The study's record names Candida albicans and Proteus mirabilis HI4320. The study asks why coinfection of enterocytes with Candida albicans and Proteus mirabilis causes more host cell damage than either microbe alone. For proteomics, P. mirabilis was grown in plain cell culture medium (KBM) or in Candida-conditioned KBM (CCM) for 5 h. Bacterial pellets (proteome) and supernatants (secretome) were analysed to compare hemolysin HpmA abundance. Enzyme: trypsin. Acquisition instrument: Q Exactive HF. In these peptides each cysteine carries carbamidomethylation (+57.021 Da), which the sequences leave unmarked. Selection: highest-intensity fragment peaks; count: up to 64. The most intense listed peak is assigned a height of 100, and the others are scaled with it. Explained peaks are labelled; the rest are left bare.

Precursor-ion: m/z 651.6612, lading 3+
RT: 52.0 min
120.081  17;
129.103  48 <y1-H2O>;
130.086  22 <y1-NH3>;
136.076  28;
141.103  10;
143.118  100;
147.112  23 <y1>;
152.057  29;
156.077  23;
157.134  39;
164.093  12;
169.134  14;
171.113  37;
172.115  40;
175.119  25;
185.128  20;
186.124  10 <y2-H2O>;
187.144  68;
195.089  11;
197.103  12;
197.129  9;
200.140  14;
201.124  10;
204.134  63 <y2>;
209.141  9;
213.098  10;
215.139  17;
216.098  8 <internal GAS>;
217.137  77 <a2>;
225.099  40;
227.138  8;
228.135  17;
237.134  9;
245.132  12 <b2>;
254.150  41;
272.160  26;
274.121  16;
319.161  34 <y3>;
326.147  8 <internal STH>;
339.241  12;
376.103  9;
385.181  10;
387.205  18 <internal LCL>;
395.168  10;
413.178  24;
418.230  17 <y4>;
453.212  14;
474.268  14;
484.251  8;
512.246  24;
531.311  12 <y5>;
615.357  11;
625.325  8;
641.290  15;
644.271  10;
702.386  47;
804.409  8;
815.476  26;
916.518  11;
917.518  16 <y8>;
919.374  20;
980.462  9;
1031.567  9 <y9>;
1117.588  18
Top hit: MISHGASTHNLCLLVDGK
Match confidence: good
Modified residues: only the fixed ones; Elemental formula: C82H137N25O26S2; Monoisotopic mass: 1951.9608 Da; Error: +0.5 ppm; Intensity explained: 27%; Protein's organism: Proteus mirabilis